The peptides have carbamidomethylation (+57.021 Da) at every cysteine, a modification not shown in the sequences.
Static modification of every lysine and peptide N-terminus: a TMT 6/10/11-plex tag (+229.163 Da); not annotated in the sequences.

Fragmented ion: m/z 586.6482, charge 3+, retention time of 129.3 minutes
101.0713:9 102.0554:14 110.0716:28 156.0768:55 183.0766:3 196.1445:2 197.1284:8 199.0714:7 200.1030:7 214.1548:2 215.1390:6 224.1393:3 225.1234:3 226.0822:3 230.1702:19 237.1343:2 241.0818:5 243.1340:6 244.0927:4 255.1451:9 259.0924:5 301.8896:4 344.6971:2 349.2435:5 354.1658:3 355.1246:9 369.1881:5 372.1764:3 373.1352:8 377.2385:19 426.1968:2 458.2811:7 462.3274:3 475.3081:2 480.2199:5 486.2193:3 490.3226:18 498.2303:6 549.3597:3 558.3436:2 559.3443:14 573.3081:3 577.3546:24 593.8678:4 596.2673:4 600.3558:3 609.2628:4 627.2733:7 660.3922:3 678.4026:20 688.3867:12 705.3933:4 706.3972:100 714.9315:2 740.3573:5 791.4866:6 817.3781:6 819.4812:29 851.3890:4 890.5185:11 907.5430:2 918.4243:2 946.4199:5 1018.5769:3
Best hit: FLSELAQLEENVH
Probability: 99%
Elemental formula: C76[13C]4H125N18[15N]O25; Matched intensity: 86%; Bond coverage: 12 of 12; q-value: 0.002; Protein's organism: Mus musculus; Precursor neutral mass: 1756.923 Da; Specificity: one end was not made by the enzyme
Peak annotations:
101.0713 9 Q immonium
102.0554 14 E immonium
110.0716 28 H immonium
156.0768 55 y1
183.0766 3 none
196.1445 2 none
197.1284 8 none
199.0714 7 none
200.1030 7 internal AQ
214.1548 2 none
215.1390 6 internal EL-CO
224.1393 3 none
225.1234 3 internal EL-H2O
226.0822 3 internal EN-H2O
230.1702 19 tag ion
237.1343 2 y2-H2O
241.0818 5 internal EE-H2O
243.1340 6 internal EL
244.0927 4 internal EN
255.1451 9 y2
259.0924 5 internal EE
301.8896 4 none
344.6971 2 none
349.2435 5 a1
354.1658 3 internal LEE-H2O
355.1246 9 internal EEN-H2O
369.1881 5 y3
372.1764 3 internal LEE
373.1352 8 internal EEN
377.2385 19 b1
426.1968 2 y7-NH3++
458.2811 7 none
462.3274 3 a2
475.3081 2 none
480.2199 5 y4-H2O
486.2193 3 internal LEEN
490.3226 18 b2
498.2303 6 y4
549.3597 3 a3
558.3436 2 none
559.3443 14 b3-H2O
573.3081 3 none
577.3546 24 b3
593.8678 4 none
596.2673 4 none
600.3558 3 none
609.2628 4 y5-H2O
627.2733 7 y5
660.3922 3 none
678.4026 20 a4
688.3867 12 b4-H2O
705.3933 4 none
706.3972 100 b4
714.9315 2 none
740.3573 5 y6
791.4866 6 a5
817.3781 6 none
819.4812 29 b5
851.3890 4 y7-NH3
890.5185 11 b6
907.5430 2 none
918.4243 2 none
946.4199 5 none
1018.5769 3 b7

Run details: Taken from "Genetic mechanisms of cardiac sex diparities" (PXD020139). The sample under study is from Mus musculus. Recorded for this sample: material: heart; mixed conditions: sexes and strains or genotypes in one TMT set; fraction: 3. Digestion enzyme: trypsin. Tandem mass spectra were obtained on Q Exactive HF by means of HCD fragmentation.